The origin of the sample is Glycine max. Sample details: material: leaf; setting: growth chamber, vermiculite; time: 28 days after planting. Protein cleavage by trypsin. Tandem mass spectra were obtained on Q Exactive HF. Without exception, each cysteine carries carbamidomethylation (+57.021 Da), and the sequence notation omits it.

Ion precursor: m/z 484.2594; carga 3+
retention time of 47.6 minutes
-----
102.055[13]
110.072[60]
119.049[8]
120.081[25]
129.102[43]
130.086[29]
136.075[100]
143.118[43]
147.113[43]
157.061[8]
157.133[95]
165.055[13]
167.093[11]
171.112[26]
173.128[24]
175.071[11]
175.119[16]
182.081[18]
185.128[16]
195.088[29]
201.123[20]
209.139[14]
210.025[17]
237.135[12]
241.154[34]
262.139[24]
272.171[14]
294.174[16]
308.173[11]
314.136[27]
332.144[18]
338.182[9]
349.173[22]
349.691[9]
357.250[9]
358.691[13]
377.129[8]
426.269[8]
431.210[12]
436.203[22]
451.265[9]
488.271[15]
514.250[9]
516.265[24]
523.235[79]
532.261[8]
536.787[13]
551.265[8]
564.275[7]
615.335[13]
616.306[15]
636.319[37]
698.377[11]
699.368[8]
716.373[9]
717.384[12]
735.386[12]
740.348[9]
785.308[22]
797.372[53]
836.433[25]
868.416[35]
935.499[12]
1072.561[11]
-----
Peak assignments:
a2	157.133
y5	523.235
immonium H	110.072
int(LG-28)	143.118
y1-18	129.102
y1	147.113
y6	636.319
int(GH)	195.088
y1-17	130.086
int(LG)	171.112
y8	836.433
int(VT-28)	173.128
b5	516.265
y2	262.139
y3	349.173
y4	436.203
int(VT)	201.123
y3-17	332.144
b2	185.128
a5	488.271
int(HV-28)	209.139
b6	615.335
y10^2	536.787
b7^2	358.691
y9	935.499
int(HV)	237.135
y7	735.386
b6^2	308.173
b7-18	698.377
y10	1072.561
int(GH-28)	167.093
int(SS)	175.071
int(HVT)	338.182
b7-18^2	349.691
int(SSSD)	377.129
int(SS-18)	157.061
Top hit: ALGHHVTVISSSDK, probability 99%
Monoisotopic mass: 1449.7576 Da
Intensity explained: 62%
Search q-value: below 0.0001